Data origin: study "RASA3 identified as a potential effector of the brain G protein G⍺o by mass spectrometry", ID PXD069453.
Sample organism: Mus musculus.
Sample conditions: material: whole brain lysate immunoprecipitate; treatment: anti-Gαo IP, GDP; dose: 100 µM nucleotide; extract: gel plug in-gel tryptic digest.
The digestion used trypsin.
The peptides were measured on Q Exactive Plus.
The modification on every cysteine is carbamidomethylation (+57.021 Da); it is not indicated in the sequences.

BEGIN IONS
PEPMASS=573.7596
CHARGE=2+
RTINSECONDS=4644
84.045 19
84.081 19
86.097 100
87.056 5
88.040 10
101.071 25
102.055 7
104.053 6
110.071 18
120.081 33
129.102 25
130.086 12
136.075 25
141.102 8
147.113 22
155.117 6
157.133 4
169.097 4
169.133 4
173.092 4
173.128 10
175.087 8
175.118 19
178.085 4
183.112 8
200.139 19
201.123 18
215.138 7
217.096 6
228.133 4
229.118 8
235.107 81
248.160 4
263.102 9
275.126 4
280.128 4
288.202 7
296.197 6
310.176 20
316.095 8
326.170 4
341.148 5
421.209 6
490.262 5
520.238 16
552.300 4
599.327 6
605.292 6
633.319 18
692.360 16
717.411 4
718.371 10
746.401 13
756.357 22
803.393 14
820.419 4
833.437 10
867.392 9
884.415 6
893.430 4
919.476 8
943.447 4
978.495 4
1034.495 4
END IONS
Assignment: DFQGM[Oxidation]LEYK - near certain, 99%
Modifications: oxidation on M5
Elemental formula: C51H75N11O17S
Monoisotopic mass: 1145.5063 Da
Error: -1.5 ppm
Intensity explained: 59%
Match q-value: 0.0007
Taxon: Mus musculus
Measured neutral mass: 1145.505 Da
Peaks accounted for: imm E-H2O 84.045 | imm K-NH3 84.081 | imm L/I 86.097 | a1 88.040 | imm Q 101.071 | imm E 102.055 | imm M 104.053 | imm F 120.081 | y1-H2O 129.102 | y1-NH3 130.086 | imm Y 136.075 | y1 147.113 | a2 235.107 | b2 263.102 | y2 310.176 | y3-H2O 421.209 | y4 552.300 | y6-CH4SO 692.360 | y6 756.357 | y7-CH4SO 820.419 | y7-NH3 867.392 | y7 884.415